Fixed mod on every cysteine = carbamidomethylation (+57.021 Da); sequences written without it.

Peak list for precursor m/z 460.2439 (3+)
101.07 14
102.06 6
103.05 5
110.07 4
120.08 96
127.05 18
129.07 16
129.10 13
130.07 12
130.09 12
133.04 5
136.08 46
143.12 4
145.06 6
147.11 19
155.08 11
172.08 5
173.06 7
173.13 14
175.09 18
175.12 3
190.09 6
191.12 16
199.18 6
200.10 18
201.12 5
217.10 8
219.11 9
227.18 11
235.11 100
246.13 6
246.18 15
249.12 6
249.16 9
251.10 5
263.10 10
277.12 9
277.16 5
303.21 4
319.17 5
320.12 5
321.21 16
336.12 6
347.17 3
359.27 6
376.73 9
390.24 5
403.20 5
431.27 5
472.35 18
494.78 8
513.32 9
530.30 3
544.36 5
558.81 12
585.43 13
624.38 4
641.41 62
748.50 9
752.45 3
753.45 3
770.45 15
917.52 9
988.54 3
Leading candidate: DFGAAFEPLQRK
Assignment confidence: confident
Mods: none | Elemental formula: C63H95N17O18 | Monoisotopic mass: 1377.7041 Da | Error: +4.2 ppm | Explained intensity: 62% | Observed mass: 1377.710 Da
Annotated peaks:
101.07 imm(Q)
102.06 imm(E)
120.08 imm(F)
129.07 int GA
129.10 y1-H2O
130.09 y1-NH3
147.11 y1
191.12 int AF-CO
200.10 int GAA
219.11 int AF
235.11 a2
249.12 int FE-CO
263.10 b2
277.12 int FE
303.21 y2
320.12 b3
321.21 y5^2+
347.17 int FGAA
376.73 y6-H2O^2+
431.27 y3
494.78 y8^2+
530.30 y9^2+
544.36 y4
558.81 y10^2+
624.38 y5-NH3
641.41 y5
752.45 y6-H2O
770.45 y6
917.52 y7

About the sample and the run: Sample from Homo sapiens. Peptide fragmentation: HCD.